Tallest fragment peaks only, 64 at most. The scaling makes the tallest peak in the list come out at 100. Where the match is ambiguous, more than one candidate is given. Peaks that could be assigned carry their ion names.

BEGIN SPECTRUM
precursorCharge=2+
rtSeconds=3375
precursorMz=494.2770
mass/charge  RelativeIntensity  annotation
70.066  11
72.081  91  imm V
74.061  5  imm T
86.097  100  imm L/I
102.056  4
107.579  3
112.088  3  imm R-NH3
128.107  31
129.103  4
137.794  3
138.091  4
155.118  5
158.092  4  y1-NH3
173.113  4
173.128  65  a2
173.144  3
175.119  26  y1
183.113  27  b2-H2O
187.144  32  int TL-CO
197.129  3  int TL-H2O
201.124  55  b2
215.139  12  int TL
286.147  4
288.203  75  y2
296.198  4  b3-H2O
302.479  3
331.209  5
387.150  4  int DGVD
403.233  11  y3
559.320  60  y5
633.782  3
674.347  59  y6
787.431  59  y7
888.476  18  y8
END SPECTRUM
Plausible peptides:
* VTLDGVDLR - 0.99
Chemical formula: C42H74N12O15
Monoisotopic mass: 986.5397 Da
Neutral mass: 986.539 Da
Stretches of unproven order: G5-V6

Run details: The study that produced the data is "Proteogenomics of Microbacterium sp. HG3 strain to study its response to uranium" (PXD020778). The biological material was derived from Microbacterium sp. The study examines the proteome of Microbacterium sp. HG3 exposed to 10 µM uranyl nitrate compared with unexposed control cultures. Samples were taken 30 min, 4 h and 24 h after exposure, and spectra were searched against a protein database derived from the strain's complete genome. Conditions of this sample: strain: HG3. Protease: trypsin. MS/MS acquired on Q Exactive HF.